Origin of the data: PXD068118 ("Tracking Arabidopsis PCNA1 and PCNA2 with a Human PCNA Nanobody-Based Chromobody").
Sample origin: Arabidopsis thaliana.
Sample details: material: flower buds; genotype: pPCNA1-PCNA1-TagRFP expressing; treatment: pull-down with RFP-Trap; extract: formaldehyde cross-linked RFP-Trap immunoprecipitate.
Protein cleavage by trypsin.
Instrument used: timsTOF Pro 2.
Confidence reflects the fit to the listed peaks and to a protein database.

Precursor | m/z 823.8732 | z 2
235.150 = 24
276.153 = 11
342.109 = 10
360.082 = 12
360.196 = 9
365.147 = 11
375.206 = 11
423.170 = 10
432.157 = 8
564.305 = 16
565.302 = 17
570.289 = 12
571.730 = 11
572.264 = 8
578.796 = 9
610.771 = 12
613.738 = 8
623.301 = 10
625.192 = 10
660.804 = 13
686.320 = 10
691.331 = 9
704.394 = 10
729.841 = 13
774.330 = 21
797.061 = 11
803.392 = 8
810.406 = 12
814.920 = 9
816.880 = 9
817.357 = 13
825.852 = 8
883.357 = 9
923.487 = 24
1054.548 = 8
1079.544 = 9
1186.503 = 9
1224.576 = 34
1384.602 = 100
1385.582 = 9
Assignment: VYC[+57.0215]N[+0.9840]GELVM[+15.9949]TTGGTK (85%)
Modified residues: carbamidomethylation on C3, deamidation on N4 and oxidation on M9
Precursor mass error: -0.6 ppm
Matched intensity: 40%
Bond coverage: 6 of 14
Taxon: Arabidopsis thaliana
Observed mass: 1645.732 Da
Residues whose order the peaks leave open: N4-E6, V8-M9, T10-K15
Ions assigned:
- 1384.602: y13
- 1224.576: y12
- 923.487: y9
- 774.330: y14^2+
- 564.305: y6
- 810.406: y8
- 423.170: b3
- 360.196: int(LVM[+15.9949])